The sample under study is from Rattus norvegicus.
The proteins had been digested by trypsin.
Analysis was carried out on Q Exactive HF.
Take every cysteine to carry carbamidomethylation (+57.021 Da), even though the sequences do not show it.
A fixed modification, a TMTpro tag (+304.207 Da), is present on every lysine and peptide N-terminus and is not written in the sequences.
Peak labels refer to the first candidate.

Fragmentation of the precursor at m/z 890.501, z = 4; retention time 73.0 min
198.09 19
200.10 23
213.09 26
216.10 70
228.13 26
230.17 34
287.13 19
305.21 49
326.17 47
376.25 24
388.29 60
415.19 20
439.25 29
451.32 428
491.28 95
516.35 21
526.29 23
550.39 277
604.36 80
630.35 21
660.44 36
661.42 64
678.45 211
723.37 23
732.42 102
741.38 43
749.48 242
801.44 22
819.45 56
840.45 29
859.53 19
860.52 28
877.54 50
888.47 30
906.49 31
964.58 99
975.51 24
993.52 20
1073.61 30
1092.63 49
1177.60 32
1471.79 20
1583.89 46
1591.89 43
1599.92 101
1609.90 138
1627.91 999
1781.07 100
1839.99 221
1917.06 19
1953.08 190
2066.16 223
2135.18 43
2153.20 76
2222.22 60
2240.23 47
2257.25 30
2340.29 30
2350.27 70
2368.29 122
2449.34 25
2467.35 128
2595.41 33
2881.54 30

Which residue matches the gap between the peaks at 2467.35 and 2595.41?
The residue matching the gap of 128.06 is glutamine (Q), residue mass 128.06.

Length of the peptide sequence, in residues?
25 residues long.

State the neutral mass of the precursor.
In daltons, 3557.975, from (m/z − 1.00728) × 4.

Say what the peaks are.
* 198.09 = internal-QS-H2O
* 200.10 = internal-QA
* 213.09 = internal-PD
* 216.10 = internal-QS
* 228.13 = internal-QV
* 287.13 = internal-SQA
* 305.21 = intact tag
* 326.17 = internal-PDI
* 376.25 = b1
* 415.19 = internal-QSQA
* 439.25 = internal-PDIL
* 451.32 = y1
* 491.28 = b2
* 526.29 = internal-PDILS
* 550.39 = y2
* 604.36 = b3
* 660.44 = y3-H2O
* 661.42 = y3-NH3
* 678.45 = y3
* 732.42 = b4
* 749.48 = y4
* 801.44 = b5-H2O
* 819.45 = b5
* 860.52 = y5-NH3
* 877.54 = y5
* 888.47 = b6-H2O
* 906.49 = b6
* 964.58 = y6
* 975.51 = b7-H2O
* 993.52 = b7
* 1092.63 = y7
* 1177.60 = b9-H2O
* 1599.92 = a10
* 1609.90 = b10-H2O
* 1627.91 = b10
* 1839.99 = b12
* 1953.08 = b13
* 2066.16 = b14
* 2135.18 = b15-H2O
* 2153.20 = b15
* 2222.22 = b16-H2O
* 2240.23 = b16
* 2340.29 = a17
* 2350.27 = b17-H2O
* 2368.29 = b17
* 2449.34 = b18-H2O
* 2467.35 = b18
* 2595.41 = b19
* 2881.54 = b22

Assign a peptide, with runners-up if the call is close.
ADIQSSSTTKPDILSSQVQSQAQVK [near certain]

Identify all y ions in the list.
y1, y2, y3, y4, y5, y6 and y7.

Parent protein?
Protein piccolo (Pclo, Q9JKS6), residues 717 to 741.

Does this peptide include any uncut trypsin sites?
No.